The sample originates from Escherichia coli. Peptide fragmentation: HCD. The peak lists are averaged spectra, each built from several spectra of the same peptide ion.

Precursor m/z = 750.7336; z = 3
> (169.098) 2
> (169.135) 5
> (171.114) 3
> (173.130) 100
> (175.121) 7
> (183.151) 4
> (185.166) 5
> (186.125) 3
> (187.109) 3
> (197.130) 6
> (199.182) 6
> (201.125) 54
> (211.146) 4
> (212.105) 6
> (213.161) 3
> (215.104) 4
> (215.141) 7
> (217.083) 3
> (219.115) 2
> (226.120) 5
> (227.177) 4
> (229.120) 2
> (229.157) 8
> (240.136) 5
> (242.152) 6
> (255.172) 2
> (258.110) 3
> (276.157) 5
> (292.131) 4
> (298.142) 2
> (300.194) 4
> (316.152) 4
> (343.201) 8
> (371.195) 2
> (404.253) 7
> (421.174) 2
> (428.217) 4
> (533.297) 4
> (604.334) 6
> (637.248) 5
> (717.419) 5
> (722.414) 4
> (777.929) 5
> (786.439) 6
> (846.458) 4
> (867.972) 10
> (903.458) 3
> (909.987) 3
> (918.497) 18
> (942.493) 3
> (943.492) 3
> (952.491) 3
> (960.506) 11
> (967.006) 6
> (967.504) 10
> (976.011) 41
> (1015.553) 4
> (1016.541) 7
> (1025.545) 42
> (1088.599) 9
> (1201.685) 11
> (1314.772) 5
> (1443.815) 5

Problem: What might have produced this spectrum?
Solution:
1) SLVN[Deamidated]TYQEILKNELAEKEK (0.99)

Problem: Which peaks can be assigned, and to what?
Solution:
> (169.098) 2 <unassigned>
> (169.135) 5 <unassigned>
> (171.114) 3 <unassigned>
> (173.130) 100 <a2>
> (175.121) 7 <unassigned>
> (183.151) 4 <unassigned>
> (185.166) 5 <int LV-CO>
> (186.125) 3 <unassigned>
> (187.109) 3 <int VN[Deamidated]-CO>
> (197.130) 6 <unassigned>
> (199.182) 6 <int IL-CO>
> (201.125) 54 <b2>
> (211.146) 4 <unassigned>
> (212.105) 6 <unassigned>
> (213.161) 3 <int LV>
> (215.104) 4 <int VN[Deamidated]>
> (215.141) 7 <unassigned>
> (217.083) 3 <int N[Deamidated]T>
> (219.115) 2 <unassigned>
> (226.120) 5 <unassigned>
> (227.177) 4 <int IL>
> (229.120) 2 <unassigned>
> (229.157) 8 <unassigned>
> (240.136) 5 <unassigned>
> (242.152) 6 <unassigned>
> (255.172) 2 <unassigned>
> (258.110) 3 <int QE>
> (276.157) 5 <y2>
> (292.131) 4 <int YQ>
> (298.142) 2 <int VN[Deamidated]T-H2O>
> (300.194) 4 <b3>
> (316.152) 4 <int VN[Deamidated]T>
> (343.201) 8 <unassigned>
> (371.195) 2 <int QEI>
> (404.253) 7 <y3>
> (421.174) 2 <int YQE>
> (428.217) 4 <int NELA>
> (533.297) 4 <y4>
> (604.334) 6 <y5>
> (637.248) 5 <unassigned>
> (717.419) 5 <y6>
> (722.414) 4 <y12++>
> (777.929) 5 <y13-NH3++>
> (786.439) 6 <y13++>
> (846.458) 4 <y7>
> (867.972) 10 <y14++>
> (903.458) 3 <unassigned>
> (909.987) 3 <y15-NH3++>
> (918.497) 18 <y15++>
> (942.493) 3 <y8-H2O>
> (943.492) 3 <y8-H2O iso1>
> (952.491) 3 <unassigned>
> (960.506) 11 <y8>
> (967.006) 6 <y16-H2O++>
> (967.504) 10 <y16-NH3++>
> (976.011) 41 <y16++>
> (1015.553) 4 <unassigned>
> (1016.541) 7 <y17-H2O++>
> (1025.545) 42 <y17++>
> (1088.599) 9 <y9>
> (1201.685) 11 <y10>
> (1314.772) 5 <y11>
> (1443.815) 5 <y12>

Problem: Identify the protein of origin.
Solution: Cytosol non-specific dipeptidase (pepD, P15288), residues 278 to 296.

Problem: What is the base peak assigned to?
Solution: m/z 173.130 = a2; the first 2 residues (SL), charge 1+, minus CO.